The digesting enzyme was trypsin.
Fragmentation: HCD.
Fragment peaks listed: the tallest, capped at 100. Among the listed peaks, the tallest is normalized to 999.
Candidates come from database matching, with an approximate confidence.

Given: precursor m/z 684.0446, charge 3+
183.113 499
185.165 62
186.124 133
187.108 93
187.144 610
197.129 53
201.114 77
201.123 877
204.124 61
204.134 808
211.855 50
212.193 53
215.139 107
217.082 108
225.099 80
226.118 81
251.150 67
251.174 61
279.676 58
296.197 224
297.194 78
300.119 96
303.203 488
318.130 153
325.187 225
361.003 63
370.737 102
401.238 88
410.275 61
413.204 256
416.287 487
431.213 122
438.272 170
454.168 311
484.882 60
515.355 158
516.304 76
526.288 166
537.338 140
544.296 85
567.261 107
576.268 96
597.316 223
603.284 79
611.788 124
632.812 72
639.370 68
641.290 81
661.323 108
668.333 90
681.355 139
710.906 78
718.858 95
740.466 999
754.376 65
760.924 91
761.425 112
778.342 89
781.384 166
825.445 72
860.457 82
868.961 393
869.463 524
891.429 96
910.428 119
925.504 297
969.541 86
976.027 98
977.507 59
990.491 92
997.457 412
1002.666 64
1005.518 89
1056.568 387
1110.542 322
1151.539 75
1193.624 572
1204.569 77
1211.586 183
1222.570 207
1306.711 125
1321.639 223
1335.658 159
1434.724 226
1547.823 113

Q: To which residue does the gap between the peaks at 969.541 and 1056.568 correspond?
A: The residue matching the gap of 87.027 is serine (S), residue mass 87.032.

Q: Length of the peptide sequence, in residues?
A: 20 residues.

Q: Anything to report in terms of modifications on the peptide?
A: The answer is no.

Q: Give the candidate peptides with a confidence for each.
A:
#1 VTLSETLLHSNDPGAVLVGK: 0.99

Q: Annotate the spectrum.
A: 204.134 y2; 303.203 y3; 416.287 y4; 515.355 y5; 740.466 y8; 370.737 y8(2+); 969.541 y10; 1056.568 y11; 1193.624 y12; 597.316 y12(2+); 1306.711 y13; 760.924 y15(2+); 825.445 y16(2+); 868.961 y17(2+); 925.504 y18(2+); 976.027 y19(2+); 201.123 b2; 401.238 b4; 186.124 y2-H2O; 187.108 y2-NH3; 860.457 y17-NH3(2+); 183.113 b2-H2O; 296.197 b3-H2O; 187.144 int(TL-CO); 197.129 int(TL-H2O); 215.139 int(TL); 217.082 int(SE); 225.099 int(HS); 226.118 int(PGA); 251.150 int(LH); 300.119 int(SET-H2O); 318.130 int(SET); 325.187 int(PGAV); 431.213 int(TLSE); 438.272 int(PGAVL); 454.168 int(HSND); 537.338 int(PGAVLV); 761.425 y15(2+) 13C; 869.463 y17(2+) 13C